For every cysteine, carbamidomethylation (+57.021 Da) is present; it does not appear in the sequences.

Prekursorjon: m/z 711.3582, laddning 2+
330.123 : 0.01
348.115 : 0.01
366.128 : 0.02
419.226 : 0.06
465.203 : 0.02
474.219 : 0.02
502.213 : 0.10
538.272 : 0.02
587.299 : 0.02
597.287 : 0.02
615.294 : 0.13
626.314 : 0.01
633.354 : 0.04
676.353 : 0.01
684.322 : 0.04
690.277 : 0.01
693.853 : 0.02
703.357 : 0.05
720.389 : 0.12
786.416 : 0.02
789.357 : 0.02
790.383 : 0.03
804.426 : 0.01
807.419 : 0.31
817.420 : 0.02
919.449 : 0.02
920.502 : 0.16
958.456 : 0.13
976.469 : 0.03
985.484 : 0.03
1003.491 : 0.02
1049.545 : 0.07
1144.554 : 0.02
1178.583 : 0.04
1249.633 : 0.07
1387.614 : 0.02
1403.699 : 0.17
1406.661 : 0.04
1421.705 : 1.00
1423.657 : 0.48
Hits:
#1 ATAEEISSK[hydroxyisobutyryl]TGNK (prob. 0.90)
Calculated monoisotopic mass: 1420.7046 Da
Precursor error: -1.9 ppm
Bond coverage: 8 of 12
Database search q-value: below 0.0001
Source protein: 2,4-dienoyl-CoA reductase [(3E)-enoyl-CoA-producing], mitochondrial (Decr1, Q9CQ62)
Taxon: Mus musculus
Fragment ions:
419.226 → y4
474.219 → a5
502.213 → b5
587.299 → a6
597.287 → b6-H2O
615.294 → b6
633.354 → y5
684.322 → b7-H2O
703.357 → y6-NH3
720.389 → y6
789.357 → b8
790.383 → y7-NH3
807.419 → y7
920.502 → y8
985.484 → b9-H2O
1003.491 → b9
1049.545 → y9
1178.583 → y10
1249.633 → y11
1421.705 → p

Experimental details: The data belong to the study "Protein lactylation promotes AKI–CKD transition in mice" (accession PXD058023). Taxonomy: Mus musculus. Conditions of this sample: material: kidney. Enzyme used for proteolysis: trypsin. Mass spectrometer: timsTOF Pro. Multiply charged fragments may be listed at their singly charged m/z, since the data were charge-deconvoluted.